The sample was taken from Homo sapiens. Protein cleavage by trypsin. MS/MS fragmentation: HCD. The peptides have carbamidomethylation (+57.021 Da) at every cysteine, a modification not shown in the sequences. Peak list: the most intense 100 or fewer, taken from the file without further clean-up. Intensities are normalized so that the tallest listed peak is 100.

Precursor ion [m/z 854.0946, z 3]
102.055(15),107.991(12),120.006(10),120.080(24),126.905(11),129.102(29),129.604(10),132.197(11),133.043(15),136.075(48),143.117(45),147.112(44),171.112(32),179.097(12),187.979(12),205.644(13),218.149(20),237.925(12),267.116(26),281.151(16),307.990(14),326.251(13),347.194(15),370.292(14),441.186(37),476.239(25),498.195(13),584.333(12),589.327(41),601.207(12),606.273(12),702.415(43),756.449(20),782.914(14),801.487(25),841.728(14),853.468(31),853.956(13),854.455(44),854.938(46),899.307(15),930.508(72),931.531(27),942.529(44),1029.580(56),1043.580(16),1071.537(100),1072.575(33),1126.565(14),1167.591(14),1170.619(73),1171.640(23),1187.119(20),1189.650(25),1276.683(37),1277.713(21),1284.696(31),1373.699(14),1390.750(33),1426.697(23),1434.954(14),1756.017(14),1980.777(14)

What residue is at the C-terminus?
K, that is, lysine.

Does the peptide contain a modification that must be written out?
No, there is none to report.

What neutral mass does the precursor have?
In daltons, 2559.262, from (m/z − 1.00728) × 3.

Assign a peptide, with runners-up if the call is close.
AVQSRLTGEEVNSCVEVLLEEAK
P(correct): 0.90
Lower-ranked matches: none in contention

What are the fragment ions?
mz,ion
1071.537,b10
1170.619,b11
930.508,y8
1029.580,y9
143.117,a2
147.112,y1
702.415,y6
589.327,y5
171.112,b2
129.102,y1-H2O
801.487,y7
476.239,y4
756.449,b7
218.149,y2
133.043,immonium C(cam)
347.194,y3
102.055,immonium E

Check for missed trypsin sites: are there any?
After R5; 1 in total.

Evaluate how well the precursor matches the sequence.
With a calculated m/z of 854.1023, the error comes to -9.0 ppm.